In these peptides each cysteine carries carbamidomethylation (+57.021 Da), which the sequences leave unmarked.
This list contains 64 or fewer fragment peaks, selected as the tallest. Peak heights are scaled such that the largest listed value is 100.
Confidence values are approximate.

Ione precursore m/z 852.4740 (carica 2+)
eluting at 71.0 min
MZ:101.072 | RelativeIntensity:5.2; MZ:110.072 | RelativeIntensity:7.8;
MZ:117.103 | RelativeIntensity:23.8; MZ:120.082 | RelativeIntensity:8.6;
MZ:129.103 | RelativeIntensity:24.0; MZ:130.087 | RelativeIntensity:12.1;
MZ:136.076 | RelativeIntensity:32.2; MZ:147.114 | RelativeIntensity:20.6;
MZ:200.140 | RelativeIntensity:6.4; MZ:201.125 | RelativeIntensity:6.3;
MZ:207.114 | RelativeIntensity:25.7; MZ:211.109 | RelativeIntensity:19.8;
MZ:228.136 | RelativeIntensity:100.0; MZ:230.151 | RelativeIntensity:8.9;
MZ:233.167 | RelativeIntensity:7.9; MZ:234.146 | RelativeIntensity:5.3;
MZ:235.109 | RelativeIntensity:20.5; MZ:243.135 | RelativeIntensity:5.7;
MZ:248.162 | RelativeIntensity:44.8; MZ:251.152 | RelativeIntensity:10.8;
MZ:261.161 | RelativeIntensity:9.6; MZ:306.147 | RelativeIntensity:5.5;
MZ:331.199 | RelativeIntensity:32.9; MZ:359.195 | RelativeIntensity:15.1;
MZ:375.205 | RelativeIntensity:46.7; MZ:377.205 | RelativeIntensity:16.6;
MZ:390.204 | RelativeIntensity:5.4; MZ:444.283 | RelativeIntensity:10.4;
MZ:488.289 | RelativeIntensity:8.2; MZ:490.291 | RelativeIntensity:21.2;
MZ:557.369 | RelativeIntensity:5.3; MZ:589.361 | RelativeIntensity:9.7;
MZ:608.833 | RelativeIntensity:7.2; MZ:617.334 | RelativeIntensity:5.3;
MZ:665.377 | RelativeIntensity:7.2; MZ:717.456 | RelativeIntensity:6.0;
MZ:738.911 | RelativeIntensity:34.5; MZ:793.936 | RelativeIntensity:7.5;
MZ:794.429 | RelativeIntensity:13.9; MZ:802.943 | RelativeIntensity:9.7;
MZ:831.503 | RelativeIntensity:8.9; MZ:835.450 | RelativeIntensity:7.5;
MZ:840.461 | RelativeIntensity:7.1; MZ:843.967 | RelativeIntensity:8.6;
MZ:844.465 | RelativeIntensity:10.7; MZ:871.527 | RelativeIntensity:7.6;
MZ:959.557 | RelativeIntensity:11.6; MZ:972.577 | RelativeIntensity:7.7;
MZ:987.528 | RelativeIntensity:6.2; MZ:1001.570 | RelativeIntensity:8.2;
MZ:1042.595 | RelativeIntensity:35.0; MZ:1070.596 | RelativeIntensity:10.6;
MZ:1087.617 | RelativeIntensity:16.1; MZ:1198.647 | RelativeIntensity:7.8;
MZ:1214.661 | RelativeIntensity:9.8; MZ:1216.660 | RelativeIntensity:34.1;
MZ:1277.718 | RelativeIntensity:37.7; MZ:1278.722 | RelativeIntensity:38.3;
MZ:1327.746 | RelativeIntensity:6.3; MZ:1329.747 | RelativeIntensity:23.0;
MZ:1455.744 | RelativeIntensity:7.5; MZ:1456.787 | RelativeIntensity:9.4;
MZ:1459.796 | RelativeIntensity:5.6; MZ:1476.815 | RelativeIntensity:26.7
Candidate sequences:
#1 VQFLEQQNKVLETK: 99%
Modified residues: none; Molecular formula: C76H126N20O24; Explained intensity: 66%; Bonds covered: 13 of 13; Species: Homo sapiens
Fragment matches:
147.114,y1
248.162,y2
377.205,y3
490.291,y4
589.361,y5
717.456,y6
831.503,y7
959.557,y8
1087.617,y9
1216.660,y10
608.833,y10^2+
1329.747,y11
665.377,y11^2+
1476.815,y12
738.911,y12^2+
802.943,y13^2+
228.136,b2
375.205,b3
488.289,b4
617.334,b5
1214.661,b10
1327.746,b11
1456.787,b12
129.103,y1-H2O
130.087,y1-NH3
230.151,y2-H2O
359.195,y3-H2O
1070.596,y9-NH3
1198.647,y10-H2O
1459.796,y12-NH3
793.936,y13-H2O^2+
794.429,y13-NH3^2+
211.109,b2-NH3
200.140,a2
843.967,p-NH3^2+
233.167,internal FL-CO
243.135,internal LE
261.161,internal FL
390.204,internal FLE
101.072,Q immonium
120.082,F immonium
844.465,p-NH3^2+ M+1

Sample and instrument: Species: Homo sapiens. The sample: material: saliva; clinical group: healthy; fraction: 3. The proteins had been digested by trypsin. Fragmentation = HCD.